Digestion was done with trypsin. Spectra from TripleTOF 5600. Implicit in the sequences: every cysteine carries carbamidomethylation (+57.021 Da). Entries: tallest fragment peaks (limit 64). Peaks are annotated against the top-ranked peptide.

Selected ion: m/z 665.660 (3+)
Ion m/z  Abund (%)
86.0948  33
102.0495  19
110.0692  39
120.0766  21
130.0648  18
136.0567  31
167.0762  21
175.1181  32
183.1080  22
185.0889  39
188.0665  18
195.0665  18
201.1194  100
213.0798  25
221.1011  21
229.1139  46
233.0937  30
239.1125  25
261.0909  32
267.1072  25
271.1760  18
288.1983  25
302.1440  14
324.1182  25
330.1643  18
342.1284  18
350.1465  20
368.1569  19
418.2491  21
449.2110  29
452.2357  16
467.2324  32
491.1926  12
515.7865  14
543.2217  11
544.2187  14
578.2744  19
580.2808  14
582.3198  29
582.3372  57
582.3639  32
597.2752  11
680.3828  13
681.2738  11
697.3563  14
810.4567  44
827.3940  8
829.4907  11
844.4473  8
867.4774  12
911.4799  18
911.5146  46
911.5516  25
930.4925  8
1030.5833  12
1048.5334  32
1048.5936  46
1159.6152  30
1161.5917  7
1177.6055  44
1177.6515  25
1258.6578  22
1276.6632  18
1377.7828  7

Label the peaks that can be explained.
a2 = 201.1194, y4 = 582.3372, b2 = 229.1139, y7 = 911.5146, y6 = 810.4567, y9 = 1177.6055, immonium H = 110.0692, immonium L/I = 86.0948, y1 = 175.1181, y2 = 288.1983, y10-H2O = 1258.6578, y3-NH3 = 418.2491, EHT-H2O internal = 350.1465, EHT internal = 368.1569, y10 = 1276.6632, y2-NH3 = 271.1760, ETV internal = 330.1643, y5 = 697.3563, y8-H2O^2+ = 515.7865

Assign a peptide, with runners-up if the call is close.
* VEMEETVEHTLDFFLR 0.99

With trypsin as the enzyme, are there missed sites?
No missed sites.